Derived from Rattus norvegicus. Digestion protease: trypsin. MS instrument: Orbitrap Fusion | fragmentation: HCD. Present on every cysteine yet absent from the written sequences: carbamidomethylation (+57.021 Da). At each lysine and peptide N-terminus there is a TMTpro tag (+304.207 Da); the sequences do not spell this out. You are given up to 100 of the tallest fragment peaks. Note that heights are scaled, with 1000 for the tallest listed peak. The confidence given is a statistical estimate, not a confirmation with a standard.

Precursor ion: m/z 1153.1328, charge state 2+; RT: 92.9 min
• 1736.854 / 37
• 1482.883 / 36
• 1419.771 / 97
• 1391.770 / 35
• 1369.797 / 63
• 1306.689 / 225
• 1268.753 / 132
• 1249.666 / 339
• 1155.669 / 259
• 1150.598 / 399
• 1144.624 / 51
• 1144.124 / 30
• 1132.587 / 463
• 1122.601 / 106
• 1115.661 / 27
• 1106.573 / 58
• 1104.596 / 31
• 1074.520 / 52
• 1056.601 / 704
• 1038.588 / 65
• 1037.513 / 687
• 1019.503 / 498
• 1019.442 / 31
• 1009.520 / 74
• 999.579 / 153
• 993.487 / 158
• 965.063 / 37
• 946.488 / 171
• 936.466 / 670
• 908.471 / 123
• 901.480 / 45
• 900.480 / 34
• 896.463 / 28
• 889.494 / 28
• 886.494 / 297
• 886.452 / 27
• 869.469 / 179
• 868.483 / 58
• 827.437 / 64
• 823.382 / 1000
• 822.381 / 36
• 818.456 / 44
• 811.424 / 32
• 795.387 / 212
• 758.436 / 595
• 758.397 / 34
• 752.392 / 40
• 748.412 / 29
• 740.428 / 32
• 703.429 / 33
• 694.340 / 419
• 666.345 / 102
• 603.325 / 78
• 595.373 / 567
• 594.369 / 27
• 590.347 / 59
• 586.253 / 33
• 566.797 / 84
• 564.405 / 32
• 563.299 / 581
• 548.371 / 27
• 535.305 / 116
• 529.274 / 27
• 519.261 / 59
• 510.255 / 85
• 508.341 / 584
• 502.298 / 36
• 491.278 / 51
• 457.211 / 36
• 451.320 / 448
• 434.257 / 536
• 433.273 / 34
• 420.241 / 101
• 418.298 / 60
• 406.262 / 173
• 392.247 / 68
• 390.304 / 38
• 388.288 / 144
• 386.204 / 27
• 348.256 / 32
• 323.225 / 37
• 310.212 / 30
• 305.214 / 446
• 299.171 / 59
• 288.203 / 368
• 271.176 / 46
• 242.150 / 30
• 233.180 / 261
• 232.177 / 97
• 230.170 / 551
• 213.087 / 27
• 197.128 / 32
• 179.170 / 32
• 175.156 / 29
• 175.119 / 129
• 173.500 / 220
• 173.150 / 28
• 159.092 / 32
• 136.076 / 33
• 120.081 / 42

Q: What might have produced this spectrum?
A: EEMELTLVGLQYSGK, 99%

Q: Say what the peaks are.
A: 451.320 is y1; 508.341 is y2; 595.373 is y3; 758.436 is y4; 886.494 is y5; 999.579 is y6; 1056.601 is y7; 1155.669 is y8; 1268.753 is y9; 1369.797 is y10; 1482.883 is y11; 434.257 is b1; 563.299 is b2; 694.340 is b3; 823.382 is b4; 936.466 is b5; 1037.513 is b6; 1150.598 is b7; 1249.666 is b8; 1306.689 is b9; 1419.771 is b10; 740.428 is y4-H2O; 868.483 is y5-H2O; 869.469 is y5-NH3; 1038.588 is y7-H2O; 1019.503 is b6-H2O; 1132.587 is b7-H2O; 406.262 is a1; 535.305 is a2; 666.345 is a3; 795.387 is a4; 908.471 is a5; 1009.520 is a6; 1122.601 is a7; 1391.770 is a10; 1144.124 is parent-H2O++; 1144.624 is parent-NH3++; 242.150 is LQ internal; 299.171 is GLQ internal; 136.076 is imm(Y); 305.214 is intact tag

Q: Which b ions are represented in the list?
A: b1, b2, b3, b4, b5, b6, b7, b8, b9 and b10.

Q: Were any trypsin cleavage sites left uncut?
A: Count: 0.

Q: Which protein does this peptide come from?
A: ADP-ribosylation factor-like protein 8B (Arl8b, Q66HA6), residues 19 to 33; the same sequence is also encoded elsewhere (other genes: 2).